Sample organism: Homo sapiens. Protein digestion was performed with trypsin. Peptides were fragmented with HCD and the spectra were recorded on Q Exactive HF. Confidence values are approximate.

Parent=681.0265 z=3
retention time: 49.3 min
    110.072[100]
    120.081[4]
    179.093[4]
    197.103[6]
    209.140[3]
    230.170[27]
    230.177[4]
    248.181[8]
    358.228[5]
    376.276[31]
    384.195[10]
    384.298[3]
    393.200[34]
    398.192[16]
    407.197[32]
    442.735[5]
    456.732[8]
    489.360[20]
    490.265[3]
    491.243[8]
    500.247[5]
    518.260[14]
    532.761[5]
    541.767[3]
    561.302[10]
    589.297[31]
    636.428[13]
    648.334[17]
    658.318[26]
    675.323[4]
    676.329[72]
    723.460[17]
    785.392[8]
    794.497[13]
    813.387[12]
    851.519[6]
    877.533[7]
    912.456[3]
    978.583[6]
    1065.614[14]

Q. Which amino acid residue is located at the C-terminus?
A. Lysine, K.

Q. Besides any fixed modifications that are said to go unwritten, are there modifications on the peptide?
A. Yes, it has a TMT 6/10/11-plex tag on the N-terminus, carbamidomethylation on C3, oxidation on M10 and a TMT 6/10/11-plex tag on K15.

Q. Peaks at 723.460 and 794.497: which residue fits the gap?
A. The gap amounts to 71.037; the matching residue is alanine (A) at residue mass 71.037.

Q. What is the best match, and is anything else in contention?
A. (tmt)-GAC(cam)ASHVSTM(ox)ASFLK(tmt)
Assignment confidence: 99%

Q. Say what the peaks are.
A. y1+ 376.28; y2+ 489.36; y3+ 636.43; y4+ 723.46; y5+ 794.50; b2+ 358.23; b3+ 518.26; b4+ 589.30; b5+ 676.33; b6+ 813.39; b6++ 407.20; b7+ 912.46; b7++ 456.73; b8++ 500.25; y6-CH4SO+ 877.53; y7-CH4SO+ 978.58; y8-CH4SO+ 1065.61; b5-H2O+ 658.32; b6-H2O++ 398.19; b8-H2O++ 491.24; b9-H2O++ 541.77; a3+ 490.27; a4+ 561.30; a5+ 648.33; a6+ 785.39; immonium H 110.07; immonium F 120.08; cleaved tag 230.17

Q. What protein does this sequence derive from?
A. Drebrin-like protein (DBNL, Q9UJU6), residues 95 to 109.

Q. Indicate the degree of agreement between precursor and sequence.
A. Since the calculated m/z is 681.0252, the error works out to +1.9 ppm.